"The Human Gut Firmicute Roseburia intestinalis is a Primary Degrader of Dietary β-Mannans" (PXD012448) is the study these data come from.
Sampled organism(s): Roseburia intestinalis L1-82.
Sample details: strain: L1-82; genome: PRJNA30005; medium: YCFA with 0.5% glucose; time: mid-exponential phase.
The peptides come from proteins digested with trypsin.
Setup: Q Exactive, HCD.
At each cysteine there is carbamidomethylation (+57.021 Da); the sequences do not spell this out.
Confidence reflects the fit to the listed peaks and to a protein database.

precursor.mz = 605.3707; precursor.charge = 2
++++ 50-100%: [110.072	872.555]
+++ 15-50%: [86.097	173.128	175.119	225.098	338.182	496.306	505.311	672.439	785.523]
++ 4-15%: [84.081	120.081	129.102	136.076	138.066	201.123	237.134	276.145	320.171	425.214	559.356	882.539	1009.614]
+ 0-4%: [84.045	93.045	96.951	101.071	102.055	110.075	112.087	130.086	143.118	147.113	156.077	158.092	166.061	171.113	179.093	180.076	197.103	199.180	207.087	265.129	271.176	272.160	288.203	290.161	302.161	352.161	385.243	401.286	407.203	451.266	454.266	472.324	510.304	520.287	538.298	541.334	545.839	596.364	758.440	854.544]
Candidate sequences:
1. TVHSLISALIR (99%)
Molecular formula: C54H96N16O15
Calculated mass: 1208.7241 Da
Error: +2.3 ppm
Intensity explained: 83%
Cleavages seen: 9 of 10
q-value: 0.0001
Neutral mass: 1208.727 Da
Peak annotations: 86.10 imm. L/I, 110.07 imm. H, 112.09 imm. R-NH3, 158.09 y1-NH3+, 173.13 a2+, 175.12 y1+, 197.10 int HS-CO, 201.12 b2+, 207.09 int HS-H2O, 225.10 int HS, 237.13 int VH, 271.18 y2-NH3+, 272.16 int ISA, 288.20 y2+, 320.17 b3-H2O+, 338.18 b3+, 385.24 int LISA, 401.29 y3+, 407.20 b4-H2O+, 425.21 b4+, 451.27 int HSLI, 472.32 y4+, 496.31 y9-H2O++, 505.31 y9++, 510.30 a5+, 520.29 b5-H2O+, 538.30 b5+, 545.84 y10-H2O++, 559.36 y5+, 596.36 precursor-H2O++, 672.44 y6+, 785.52 y7+, 854.54 y8-H2O+, 872.56 y8+, 1009.61 y9+